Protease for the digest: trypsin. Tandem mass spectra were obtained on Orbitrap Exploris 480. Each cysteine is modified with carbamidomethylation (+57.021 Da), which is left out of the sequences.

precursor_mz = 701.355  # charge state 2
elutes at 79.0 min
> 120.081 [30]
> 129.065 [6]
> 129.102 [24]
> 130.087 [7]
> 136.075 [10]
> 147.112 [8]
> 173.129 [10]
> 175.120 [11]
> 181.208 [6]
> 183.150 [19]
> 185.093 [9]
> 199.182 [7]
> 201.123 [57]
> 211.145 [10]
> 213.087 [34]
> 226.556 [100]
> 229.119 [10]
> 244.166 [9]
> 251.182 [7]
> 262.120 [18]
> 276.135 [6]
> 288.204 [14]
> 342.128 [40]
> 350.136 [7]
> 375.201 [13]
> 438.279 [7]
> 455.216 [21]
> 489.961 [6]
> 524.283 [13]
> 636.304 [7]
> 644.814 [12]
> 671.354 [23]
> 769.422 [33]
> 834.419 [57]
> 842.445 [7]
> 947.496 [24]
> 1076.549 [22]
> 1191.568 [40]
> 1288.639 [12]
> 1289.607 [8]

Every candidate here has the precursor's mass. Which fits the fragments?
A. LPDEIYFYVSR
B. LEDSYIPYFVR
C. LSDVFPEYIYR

A, i.e. LPDEIYFYVSR.

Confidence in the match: high, 99%
Marked peaks:
| m/z | ion |
|---|---|
| 175.120 | y1 |
| 524.283 | y4 |
| 671.354 | y5 |
| 834.419 | y6 |
| 947.496 | y7 |
| 1076.549 | y8 |
| 1191.568 | y9 |
| 1288.639 | y10 |
| 644.814 | y10^2 |
| 211.145 | b2 |
| 455.216 | b4 |
| 636.304 | y10-NH3^2 |
| 183.150 | a2 |
| 185.093 | internal-PD-CO |
| 213.087 | internal-PD |
| 342.128 | internal-PDE |
| 120.081 | imm F |
| 136.075 | imm Y |